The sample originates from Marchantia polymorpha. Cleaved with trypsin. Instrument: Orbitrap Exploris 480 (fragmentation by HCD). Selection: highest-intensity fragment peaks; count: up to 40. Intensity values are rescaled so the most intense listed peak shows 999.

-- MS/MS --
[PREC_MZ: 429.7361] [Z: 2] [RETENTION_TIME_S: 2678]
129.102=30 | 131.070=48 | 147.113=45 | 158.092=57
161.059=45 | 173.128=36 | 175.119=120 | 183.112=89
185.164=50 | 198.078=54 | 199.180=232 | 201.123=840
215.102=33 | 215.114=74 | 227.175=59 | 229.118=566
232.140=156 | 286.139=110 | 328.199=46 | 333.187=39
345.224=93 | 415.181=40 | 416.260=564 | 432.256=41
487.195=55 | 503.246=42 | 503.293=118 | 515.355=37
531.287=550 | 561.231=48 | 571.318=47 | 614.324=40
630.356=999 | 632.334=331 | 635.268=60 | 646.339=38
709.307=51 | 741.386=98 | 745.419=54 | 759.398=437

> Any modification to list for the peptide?
Modifications to report: none.

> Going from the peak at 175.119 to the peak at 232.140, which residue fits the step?
The gap equals 57.021 and corresponds to glycine (G), which has a residue mass of 57.021.

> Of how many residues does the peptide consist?
It has 8 residues.

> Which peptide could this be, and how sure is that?
VEVDAIGR, firm, 99%

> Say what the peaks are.
y(1) +R (175.12) | y(2) +G (232.14) | y(3) +I (345.22) | y(4) +A (416.26) | y(5) +D (531.29) | y(6) +V (630.36) | y(7) +E (759.40) | b(2) +VE (229.12) | y(1)-NH3 (158.09) | y(2)-NH3 (215.11) | y(3)-NH3 (328.20) | y(7)-H2O (741.39) | a(2) (201.12) | VD internal (215.10) | VDA internal (286.14) | EVDA internal (415.18)

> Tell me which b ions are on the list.
b2.